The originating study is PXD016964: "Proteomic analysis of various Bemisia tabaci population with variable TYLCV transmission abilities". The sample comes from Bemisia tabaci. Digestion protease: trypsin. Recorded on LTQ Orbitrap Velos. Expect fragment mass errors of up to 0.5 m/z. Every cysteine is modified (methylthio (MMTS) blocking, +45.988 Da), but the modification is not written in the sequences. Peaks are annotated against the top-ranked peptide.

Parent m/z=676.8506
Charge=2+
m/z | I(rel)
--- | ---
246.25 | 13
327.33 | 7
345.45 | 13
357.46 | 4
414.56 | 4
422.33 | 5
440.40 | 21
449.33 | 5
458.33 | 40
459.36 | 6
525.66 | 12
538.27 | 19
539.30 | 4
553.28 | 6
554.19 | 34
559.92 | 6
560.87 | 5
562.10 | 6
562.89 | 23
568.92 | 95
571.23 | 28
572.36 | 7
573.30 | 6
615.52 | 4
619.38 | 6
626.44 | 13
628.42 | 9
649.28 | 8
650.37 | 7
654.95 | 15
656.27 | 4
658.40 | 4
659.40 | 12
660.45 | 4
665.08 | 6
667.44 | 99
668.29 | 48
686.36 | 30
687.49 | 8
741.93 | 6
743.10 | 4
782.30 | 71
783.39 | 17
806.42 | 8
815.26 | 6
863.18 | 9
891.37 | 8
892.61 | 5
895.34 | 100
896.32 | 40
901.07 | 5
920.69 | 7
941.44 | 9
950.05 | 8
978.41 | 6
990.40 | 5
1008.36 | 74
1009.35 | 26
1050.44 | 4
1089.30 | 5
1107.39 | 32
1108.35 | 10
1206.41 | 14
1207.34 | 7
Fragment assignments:
246.25: y(2)
538.27: y(4)
667.44: y(5)
782.30: y(6)
895.34: y(7)
1008.36: y(8)
568.92: y(9) 2+
626.44: y(10) 2+
458.33: b(4)
571.23: b(5)
686.36: b(6)
815.26: b(7)
978.41: b(8)
1107.39: b(9)
1206.41: b(10)
649.28: y(5)-H2O
990.40: y(8)-H2O
327.33: b(3)-H2O
440.40: b(4)-H2O
553.28: b(5)-H2O
658.40: a(6)
554.19: b(9) 2+ or b(5)-NH3
459.36: b(4) isotope
539.30: y(4) isotope
572.36: b(5) isotope
687.49: b(6) isotope
783.39: y(6) isotope
896.32: y(7) isotope
1009.35: y(8) isotope
1108.35: b(9) isotope
1207.34: b(10) isotope
Candidates, best first:
1. TDKLIDEYEVK | 99%
Calculated mass: 1351.6871 Da
Precursor mass error: -0.3 ppm
Bonds covered: 10 of 10
Protein match: Uncharacterized protein (BEMITA_LOCUS8219, A0A9P0AC38)